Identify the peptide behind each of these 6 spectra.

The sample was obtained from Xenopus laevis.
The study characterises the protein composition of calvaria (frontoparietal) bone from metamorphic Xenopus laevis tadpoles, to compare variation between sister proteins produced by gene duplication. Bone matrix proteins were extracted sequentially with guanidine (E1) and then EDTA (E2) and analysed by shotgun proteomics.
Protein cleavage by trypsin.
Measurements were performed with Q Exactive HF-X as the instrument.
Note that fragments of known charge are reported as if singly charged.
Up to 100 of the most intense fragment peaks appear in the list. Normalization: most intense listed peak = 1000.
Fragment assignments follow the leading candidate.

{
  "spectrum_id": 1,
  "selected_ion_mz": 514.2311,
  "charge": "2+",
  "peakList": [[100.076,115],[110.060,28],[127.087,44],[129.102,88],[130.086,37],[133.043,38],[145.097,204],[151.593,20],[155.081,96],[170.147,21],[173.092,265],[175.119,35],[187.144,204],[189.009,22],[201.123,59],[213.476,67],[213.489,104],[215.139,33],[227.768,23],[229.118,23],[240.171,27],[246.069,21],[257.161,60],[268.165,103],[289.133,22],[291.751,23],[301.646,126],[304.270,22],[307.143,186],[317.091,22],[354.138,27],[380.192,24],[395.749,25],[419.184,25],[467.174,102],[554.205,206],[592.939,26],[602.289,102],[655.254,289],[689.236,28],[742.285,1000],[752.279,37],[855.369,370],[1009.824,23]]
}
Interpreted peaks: y2 +C[Carbamidomethyl]K (307.143), y3 +C[Carbamidomethyl] (467.174), y4 +S (554.205), y5 +T (655.254), y6 +S (742.285), y7 +I (855.369), b2 +AT (173.092), y1-H2O (129.102), y1-NH3 (130.086), y2-H2O (289.133), y7-H2O²⁺ (419.184), b2-H2O (155.081), b3-H2O (268.165), a2 (145.097), int TI-CO (187.144), int IS (201.123), int TI (215.139), C(cam) immonium (133.043)
Candidate: ATISTSC[Carbamidomethyl]C[Carbamidomethyl]K (prob. 0.99)

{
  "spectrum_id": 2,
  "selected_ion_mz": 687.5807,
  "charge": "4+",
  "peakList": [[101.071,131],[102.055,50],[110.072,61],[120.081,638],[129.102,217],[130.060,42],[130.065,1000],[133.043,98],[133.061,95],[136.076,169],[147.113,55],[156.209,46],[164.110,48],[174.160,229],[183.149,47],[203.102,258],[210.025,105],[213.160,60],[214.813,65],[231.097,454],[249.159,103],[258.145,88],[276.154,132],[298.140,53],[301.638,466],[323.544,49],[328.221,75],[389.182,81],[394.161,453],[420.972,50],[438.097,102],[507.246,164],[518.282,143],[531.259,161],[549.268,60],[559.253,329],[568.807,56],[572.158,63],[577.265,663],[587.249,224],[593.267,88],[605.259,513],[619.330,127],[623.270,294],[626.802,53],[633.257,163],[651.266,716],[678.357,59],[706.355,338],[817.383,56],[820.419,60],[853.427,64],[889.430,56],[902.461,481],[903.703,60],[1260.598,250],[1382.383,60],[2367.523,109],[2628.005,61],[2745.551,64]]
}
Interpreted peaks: y1 +K (147.113), y2 +E (276.154), y3²⁺ +E (203.102), y4 +I (518.282), y5 +T (619.330), y7 +PW (902.461), y10 +PTC[Carbamidomethyl] (1260.598), b2 +TE (231.097), b3 +Y (394.161), b4 +I (507.246), y1-H2O (129.102), y2-H2O (258.145), int PEA (298.140), int PEAASH (593.267), Q immonium (101.071), E immonium (102.055), H immonium (110.072), F immonium (120.081), C(cam) immonium (133.043), Y immonium (136.076)
Candidate: TEYIQFPEAASHLPTC[Carbamidomethyl]PWTIEEK (prob. 0.90)

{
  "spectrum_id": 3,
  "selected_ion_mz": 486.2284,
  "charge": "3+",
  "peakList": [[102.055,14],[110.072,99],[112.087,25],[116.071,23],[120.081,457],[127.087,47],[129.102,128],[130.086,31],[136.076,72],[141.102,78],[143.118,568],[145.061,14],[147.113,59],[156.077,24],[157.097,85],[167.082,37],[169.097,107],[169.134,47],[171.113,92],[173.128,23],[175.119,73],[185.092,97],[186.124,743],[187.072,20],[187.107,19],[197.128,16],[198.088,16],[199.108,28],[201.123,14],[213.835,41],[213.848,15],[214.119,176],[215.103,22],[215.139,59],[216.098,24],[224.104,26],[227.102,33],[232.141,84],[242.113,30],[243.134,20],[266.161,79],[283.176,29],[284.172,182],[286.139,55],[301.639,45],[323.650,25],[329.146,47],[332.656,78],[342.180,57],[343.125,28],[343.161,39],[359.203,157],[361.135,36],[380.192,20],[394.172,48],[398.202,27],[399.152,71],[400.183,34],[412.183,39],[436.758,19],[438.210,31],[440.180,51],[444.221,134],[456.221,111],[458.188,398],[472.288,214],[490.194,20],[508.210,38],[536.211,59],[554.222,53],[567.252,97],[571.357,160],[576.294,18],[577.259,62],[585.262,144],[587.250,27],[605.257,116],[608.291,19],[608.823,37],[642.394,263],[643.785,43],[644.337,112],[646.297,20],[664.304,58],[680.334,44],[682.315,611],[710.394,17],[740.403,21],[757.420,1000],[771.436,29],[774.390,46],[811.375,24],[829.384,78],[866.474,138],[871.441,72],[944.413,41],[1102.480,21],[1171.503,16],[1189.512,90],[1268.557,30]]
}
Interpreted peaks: y1 +K (147.113), y2 +H (284.172), y4 +GD (456.221), y5 +E (585.262), y6 +P (682.315), y7 +F (829.384), y8 +D (944.413), y10 +GT (1102.480), y11 +S (1189.512), y12²⁺ +P (643.785), b2 +GL (171.113), y1-H2O (129.102), y1-NH3 (130.086), y2-H2O (266.161), y4-H2O (438.210), y5-H2O (567.252), y6-H2O (664.304), y6-H2O²⁺ (332.656), y7-H2O (811.375), y11-H2O (1171.503), y12-H2O (1268.557), a2 (143.118), int PSG-H2O (224.104), int PSG (242.113), int PSGT (343.161), int SGTD (361.135), int PEGD (399.152), int PSGTD (458.188), int PEGDH (536.211), int PSGTDF (605.257), E immonium (102.055), H immonium (110.072), F immonium (120.081)
Candidate: GLPSGTDFPEGDHK (prob. 0.99)

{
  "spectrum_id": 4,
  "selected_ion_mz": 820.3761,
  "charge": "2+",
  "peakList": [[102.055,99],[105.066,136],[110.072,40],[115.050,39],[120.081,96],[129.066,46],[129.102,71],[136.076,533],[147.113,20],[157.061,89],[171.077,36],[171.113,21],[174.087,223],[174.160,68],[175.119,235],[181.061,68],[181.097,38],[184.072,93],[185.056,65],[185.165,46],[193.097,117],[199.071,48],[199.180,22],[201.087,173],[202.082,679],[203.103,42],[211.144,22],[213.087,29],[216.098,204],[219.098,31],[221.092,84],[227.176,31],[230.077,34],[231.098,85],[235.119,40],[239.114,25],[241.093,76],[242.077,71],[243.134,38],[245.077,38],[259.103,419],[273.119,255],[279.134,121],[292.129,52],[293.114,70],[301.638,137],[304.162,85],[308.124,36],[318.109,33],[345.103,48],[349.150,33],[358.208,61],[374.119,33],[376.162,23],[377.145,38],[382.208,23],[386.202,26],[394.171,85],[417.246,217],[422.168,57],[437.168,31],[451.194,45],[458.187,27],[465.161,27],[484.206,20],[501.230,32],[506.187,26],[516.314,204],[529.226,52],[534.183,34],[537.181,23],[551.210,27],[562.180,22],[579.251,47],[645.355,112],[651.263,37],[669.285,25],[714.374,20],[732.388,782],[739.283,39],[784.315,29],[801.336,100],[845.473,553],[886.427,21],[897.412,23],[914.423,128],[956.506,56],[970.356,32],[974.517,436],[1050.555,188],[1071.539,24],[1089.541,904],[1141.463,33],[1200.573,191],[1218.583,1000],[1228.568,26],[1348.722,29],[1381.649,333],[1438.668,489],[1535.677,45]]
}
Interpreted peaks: y1 +R (175.119), y2 +E (304.162), y3 +L (417.246), y4 +V (516.314), y5 +E (645.355), y6 +S (732.388), y7 +L (845.473), y8 +E (974.517), y9 +D (1089.541), y10 +E (1218.583), y11 +Y (1381.649), y12 +G (1438.668), b2 +NS (202.082), b3 +G (259.103), b4 +Y (422.168), b5 +E (551.210), y6-H2O (714.374), y8-H2O (956.506), y9-H2O (1071.539), y10-H2O (1200.573), b2-H2O (184.072), b2-NH3 (185.056), b3-H2O (241.093), b3-NH3 (242.077), b5-NH3 (534.183), a2 (174.087), a4 (394.171), int GY-CO (193.097), int GY (221.092), int EL (243.134), int ED (245.077), int YE (293.114), int SGY (308.124), int EDE (374.119), int SGYE (437.168), int GYED (465.161), int YEDE (537.181), E immonium (102.055), Y immonium (136.076)
Candidate: NSGYEDELSEVLER (prob. 0.99)

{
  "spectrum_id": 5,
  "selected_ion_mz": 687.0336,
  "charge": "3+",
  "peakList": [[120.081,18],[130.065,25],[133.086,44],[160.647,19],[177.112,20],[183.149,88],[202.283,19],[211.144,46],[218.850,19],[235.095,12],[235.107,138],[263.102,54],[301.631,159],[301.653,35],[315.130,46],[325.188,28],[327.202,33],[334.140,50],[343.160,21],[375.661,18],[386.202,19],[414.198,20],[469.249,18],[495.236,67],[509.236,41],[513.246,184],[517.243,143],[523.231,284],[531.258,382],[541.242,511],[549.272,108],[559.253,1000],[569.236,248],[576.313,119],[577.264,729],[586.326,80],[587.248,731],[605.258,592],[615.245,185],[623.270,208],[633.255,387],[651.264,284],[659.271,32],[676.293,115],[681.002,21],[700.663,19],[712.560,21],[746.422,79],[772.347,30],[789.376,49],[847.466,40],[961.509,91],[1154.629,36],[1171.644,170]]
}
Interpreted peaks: y5 (576.313), y7 +GI (746.422), y8 +T (847.466), y9 +N (961.509), y11 +PL (1171.644), y11²⁺ (586.326), b2 +DF (263.102), b3 +A (334.140), b6 +ENV (676.293), b7 +L (789.376), y11-NH3 (1154.629), b6-NH3 (659.271), b7-NH3 (772.347), a2 (235.107), F immonium (120.081)
Candidate: DFAENVLVPLNTGIVSGWK (prob. 0.90)

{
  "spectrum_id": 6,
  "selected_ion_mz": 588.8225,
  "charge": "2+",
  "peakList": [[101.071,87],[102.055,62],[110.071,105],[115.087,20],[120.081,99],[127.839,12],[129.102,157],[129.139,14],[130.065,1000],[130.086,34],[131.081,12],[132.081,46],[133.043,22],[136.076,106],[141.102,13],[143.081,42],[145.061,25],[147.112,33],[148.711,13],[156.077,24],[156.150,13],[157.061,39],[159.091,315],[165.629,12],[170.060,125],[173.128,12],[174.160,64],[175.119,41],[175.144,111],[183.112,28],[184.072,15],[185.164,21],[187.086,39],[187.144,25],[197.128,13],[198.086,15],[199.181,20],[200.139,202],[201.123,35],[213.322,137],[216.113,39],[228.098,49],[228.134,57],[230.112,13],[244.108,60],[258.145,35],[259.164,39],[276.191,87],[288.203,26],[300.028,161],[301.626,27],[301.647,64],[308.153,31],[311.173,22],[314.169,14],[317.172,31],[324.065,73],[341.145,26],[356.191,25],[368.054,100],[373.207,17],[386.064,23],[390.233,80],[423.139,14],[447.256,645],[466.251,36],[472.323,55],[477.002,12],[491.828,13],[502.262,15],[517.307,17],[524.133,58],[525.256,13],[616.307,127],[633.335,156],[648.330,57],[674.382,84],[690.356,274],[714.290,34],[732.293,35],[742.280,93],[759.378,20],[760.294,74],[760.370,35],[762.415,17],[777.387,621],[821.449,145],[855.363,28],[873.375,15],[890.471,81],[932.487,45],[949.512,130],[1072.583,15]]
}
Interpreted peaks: y1 +R (175.119), y2 +I (288.203), y4 +IA (472.323), y6 +SD (674.382), y7 +F (821.449), y8 +Q (949.512), b2 +NL (228.134), b3 +Q (356.191), y8-NH3 (932.487), y8-H2O²⁺ (466.251), a2 (200.139), Q immonium (101.071), F immonium (120.081)
Candidate: NLQFSDIAIR (prob. 0.90)